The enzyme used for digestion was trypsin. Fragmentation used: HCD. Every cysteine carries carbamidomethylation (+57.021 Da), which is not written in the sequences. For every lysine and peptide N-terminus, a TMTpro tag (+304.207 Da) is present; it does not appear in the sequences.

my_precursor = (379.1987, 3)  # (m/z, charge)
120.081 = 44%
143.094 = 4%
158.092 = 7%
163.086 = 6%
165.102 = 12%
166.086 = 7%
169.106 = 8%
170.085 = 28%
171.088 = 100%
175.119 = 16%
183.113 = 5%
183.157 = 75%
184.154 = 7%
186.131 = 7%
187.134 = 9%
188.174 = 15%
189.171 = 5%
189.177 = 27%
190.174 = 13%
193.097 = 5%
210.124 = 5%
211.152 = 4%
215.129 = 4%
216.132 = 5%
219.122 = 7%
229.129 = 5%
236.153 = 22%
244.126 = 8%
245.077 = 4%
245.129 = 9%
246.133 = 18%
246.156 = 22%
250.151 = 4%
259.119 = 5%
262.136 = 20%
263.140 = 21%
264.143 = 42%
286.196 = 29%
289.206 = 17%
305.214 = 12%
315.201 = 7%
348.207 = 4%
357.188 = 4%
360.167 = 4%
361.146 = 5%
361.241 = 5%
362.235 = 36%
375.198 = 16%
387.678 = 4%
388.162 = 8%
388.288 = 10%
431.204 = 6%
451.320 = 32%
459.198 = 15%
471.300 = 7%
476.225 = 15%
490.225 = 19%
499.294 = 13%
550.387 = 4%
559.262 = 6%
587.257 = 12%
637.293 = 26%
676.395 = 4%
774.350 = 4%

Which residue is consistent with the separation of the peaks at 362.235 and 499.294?
A residue mass of 137.059, that of histidine (H), matches the observed gap of 137.059.

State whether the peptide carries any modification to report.
Modifications to report: none.

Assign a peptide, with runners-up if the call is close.
GHFDEAR [high]

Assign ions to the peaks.
  175.119 y1
  246.156 y2
  375.198 y3
  490.225 y4
  637.293 y5
  774.350 y6
  387.678 y6++
  362.235 b1
  499.294 b2
  250.151 b2++
  158.092 y1-NH3
  229.129 y2-NH3
  357.188 y3-H2O
  471.300 a2
  120.081 imm(F)
  305.214 whole tag

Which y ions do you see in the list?
y1, y2, y3, y4, y5 and y6.

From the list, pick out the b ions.
b1 and b2.

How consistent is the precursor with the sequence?
Theoretical m/z 379.1987; mass error 0.0 ppm.